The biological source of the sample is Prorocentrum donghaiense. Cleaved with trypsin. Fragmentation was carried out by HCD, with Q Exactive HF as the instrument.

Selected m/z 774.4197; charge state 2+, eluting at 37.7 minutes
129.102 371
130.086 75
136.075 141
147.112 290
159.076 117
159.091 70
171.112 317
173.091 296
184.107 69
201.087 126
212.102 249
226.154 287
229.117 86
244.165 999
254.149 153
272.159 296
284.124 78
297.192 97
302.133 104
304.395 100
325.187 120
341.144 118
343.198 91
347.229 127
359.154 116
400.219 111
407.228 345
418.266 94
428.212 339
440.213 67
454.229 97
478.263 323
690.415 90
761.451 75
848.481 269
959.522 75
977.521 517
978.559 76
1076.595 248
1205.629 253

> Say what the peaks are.
  147.112 y1
  244.165 y2
  407.228 y3
  478.263 y4
  690.415 y6
  761.451 y7
  848.481 y8
  977.521 y9
  1076.595 y10
  1205.629 y11
  171.112 b2
  272.159 b3
  343.198 b4
  129.102 y1-H2O
  130.086 y1-NH3
  226.154 y2-H2O
  959.522 y9-H2O
  254.149 b3-H2O
  325.187 b4-H2O
  454.229 b5-H2O
  159.076 internal GT
  173.091 internal TA
  201.087 internal AE
  229.117 internal EV
  284.124 internal TAE-H2O
  302.133 internal TAE
  359.154 internal GTAE
  136.075 Imm-Y

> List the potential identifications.
#1 IGTAEVESALVAYPK (prob. 0.99)